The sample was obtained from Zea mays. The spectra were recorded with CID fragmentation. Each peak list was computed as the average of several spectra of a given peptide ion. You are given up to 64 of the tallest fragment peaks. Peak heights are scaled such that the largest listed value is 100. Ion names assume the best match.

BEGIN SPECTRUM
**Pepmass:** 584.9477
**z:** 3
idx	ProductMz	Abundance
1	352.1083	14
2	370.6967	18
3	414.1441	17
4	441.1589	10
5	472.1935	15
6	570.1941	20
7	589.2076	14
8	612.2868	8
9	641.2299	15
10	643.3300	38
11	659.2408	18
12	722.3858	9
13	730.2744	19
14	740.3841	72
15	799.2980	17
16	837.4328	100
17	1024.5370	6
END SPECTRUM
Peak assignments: 643.33 -> y6, 740.38 -> y7 +P, 370.70 -> y7++, 837.43 -> y8 +P, 659.24 -> b6, 730.27 -> b7 +A, 441.16 -> b4-H2O, 570.19 -> b5-H2O, 641.23 -> b6-H2O, 799.30 -> b8-H2O
Match: EEEAEAASVPPPQAAEK
P(correct): 0.90
Calculated mass: 1751.8214 Da
Bonds covered: 5 of 16
Residues whose order the peaks leave open: E1-A6, S8-V9, P12-K17